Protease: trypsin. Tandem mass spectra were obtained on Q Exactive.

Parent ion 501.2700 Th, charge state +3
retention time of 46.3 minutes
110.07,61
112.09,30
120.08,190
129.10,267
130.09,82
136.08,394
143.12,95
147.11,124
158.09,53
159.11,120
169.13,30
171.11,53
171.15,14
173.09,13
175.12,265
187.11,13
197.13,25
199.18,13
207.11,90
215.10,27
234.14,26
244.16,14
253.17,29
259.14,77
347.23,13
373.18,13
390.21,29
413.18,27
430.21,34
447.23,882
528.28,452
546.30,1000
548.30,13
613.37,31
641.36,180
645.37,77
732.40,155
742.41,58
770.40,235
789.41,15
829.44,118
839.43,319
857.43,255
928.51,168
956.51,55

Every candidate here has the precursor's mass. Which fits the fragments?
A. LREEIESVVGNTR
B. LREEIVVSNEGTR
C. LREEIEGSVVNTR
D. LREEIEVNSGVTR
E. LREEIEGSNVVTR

Final answer: A, LREEIESVVGNTR.

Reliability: 99%
Fragment ions: R-NH3 immonium at 112.09, y1-NH3 at 158.09, internal SV-CO at 159.11, y1 at 175.12, internal SV at 187.11, b2-NH3 at 253.17, y2-NH3 at 259.14, y3-NH3 at 373.18, y3 at 390.21, y4-NH3 at 430.21, y4 at 447.23, b4 at 528.28, y5 at 546.30, a5 at 613.37, b5 at 641.36, y6 at 645.37, y7 at 732.40, a6 at 742.41, b6 at 770.40, a7 at 829.44, b7-H2O at 839.43, b7 at 857.43, a8 at 928.51, b8 at 956.51